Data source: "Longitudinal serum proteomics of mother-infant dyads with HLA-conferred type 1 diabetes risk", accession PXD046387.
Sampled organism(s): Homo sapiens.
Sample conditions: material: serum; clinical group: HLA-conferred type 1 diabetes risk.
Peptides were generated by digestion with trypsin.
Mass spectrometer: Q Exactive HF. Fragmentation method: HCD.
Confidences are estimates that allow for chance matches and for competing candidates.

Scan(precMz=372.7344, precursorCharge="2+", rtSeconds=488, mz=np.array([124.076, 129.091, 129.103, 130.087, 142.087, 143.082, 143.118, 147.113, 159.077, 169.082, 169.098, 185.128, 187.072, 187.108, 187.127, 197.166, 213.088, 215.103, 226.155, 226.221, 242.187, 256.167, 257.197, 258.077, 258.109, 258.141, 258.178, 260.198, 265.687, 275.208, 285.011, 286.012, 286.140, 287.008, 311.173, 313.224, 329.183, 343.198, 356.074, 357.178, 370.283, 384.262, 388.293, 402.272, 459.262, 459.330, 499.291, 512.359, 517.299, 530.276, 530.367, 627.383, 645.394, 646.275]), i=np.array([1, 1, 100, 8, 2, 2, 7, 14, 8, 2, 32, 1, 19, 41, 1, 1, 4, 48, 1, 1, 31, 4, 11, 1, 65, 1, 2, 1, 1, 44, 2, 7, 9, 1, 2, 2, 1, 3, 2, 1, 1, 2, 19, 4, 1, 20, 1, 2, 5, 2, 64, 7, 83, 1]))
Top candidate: VDAALKK (confidence 99%)
PTMs: none; Calculated mass: 743.4541 Da; Error: +0.1 ppm; Matched intensity: 87%; Protein's organism: Homo sapiens; Precursor neutral mass: 743.454 Da; Cleavage: one end was not made by the enzyme; Stretches of unproven order: none
Annotation: 129.103 y1-18, 645.394 y6, 258.109 internal-DAA, 530.367 y5, 215.103 b2, 275.208 y2, 187.108 a2, 242.187 internal-LK, 459.330 y4, 187.072 internal-DA, 388.293 y3, 147.113 y1, 257.197 y2-18, 286.140 b3, 159.077 internal-DA-28, 130.087 y1-17, 627.383 y6-18, 256.167 internal-AAL, 384.262 internal-AALK, 313.224 internal-ALK, 258.178 y2-17, 143.082 internal-AA, 265.687 y5(2+), 357.178 b4, 370.283 y3-18, 185.128 internal-AL, 329.183 a4